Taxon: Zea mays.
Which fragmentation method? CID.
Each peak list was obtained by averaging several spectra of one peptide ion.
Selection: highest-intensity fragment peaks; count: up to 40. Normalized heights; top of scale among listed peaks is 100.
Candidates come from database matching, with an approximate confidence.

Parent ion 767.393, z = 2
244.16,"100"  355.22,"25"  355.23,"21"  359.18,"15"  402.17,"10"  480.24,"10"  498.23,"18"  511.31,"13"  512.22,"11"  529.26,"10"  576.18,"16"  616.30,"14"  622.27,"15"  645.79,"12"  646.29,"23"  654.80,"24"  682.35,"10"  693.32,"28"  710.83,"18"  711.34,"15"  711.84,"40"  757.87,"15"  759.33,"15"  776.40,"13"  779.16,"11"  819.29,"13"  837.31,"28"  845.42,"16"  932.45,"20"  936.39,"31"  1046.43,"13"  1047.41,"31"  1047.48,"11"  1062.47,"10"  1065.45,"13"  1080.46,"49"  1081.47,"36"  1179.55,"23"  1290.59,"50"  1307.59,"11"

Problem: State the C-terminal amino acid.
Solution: Lysine, symbol K.

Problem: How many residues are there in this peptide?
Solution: Residues: 13.

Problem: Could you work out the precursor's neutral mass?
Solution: In daltons, 1532.771, from (m/z − 1.00728) × 2.

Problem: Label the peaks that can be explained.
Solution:
244.16  y2 +PK
359.18  y3 +D
616.30  y5 +EK
512.22  y8^2 +YED
1080.46  y9 +G
1179.55  y10 +V
1307.59  y11 +Q
710.83  y12^2 +L
355.23  b3 +ILQ
511.31  b5 +VG
1047.48  b9
1290.59  b11 +KD
645.79  b11^2
711.34  y12^2+i
1081.47  y9+i

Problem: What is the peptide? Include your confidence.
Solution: ILQVGYEDEKDPK, confident, 99%

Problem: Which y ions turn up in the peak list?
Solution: y2, y3, y5, y8, y9, y10, y11 and y12.

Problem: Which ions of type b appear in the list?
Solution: b3, b5, b9 and b11.

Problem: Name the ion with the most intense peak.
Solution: The identity of the m/z 244.16 peak is y2: the last 2 residues (PK), charge 1+.

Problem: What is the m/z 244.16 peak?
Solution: m/z 244.16, ion y2, the last 2 residues (PK), charge 1+.